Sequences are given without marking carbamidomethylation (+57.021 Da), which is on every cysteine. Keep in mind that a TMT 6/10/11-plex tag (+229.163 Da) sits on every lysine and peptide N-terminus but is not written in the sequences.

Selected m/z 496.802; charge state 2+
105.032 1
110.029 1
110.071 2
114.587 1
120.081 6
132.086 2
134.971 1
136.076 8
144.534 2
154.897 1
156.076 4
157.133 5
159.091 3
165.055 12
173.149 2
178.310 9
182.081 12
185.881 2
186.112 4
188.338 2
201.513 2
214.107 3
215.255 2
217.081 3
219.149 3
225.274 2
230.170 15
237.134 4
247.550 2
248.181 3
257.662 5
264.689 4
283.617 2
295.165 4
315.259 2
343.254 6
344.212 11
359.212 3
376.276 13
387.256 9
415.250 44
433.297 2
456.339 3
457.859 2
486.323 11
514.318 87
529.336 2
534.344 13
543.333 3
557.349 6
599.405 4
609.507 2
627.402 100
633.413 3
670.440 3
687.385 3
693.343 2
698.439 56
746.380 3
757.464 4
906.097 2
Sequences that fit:
* NAVLAIY	98%
Molecular formula: C44[13C]4H78N9[15N]O12
Theoretical neutral mass: 991.5905 Da
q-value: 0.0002
Organism: Mus musculus
Stretches of unproven order: none
Ion assignments:
b4+ 627.402
b3+ 514.318
b5+ 698.439
b2+ 415.250
cleaved tag 230.170
y1+ 182.081
b1+ 344.212
a3+ 486.323
a2+ 387.256
immonium Y 136.076
a4+ 599.405
y2+ 295.165
a5+ 670.440

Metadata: Taxon: Mus musculus. Jejunal tissue lysed by bead-beating, trypsin digested, TMT 6-plex labelled, C18 nanoLC 120 min gradient, Orbitrap Fusion Lumos with MS2 and MS3 (SPS) acquisition. Sample conditions: material: jejunal tissue. Enzyme: trypsin. Acquisition details: instrument Orbitrap Fusion Lumos, fragmentation HCD.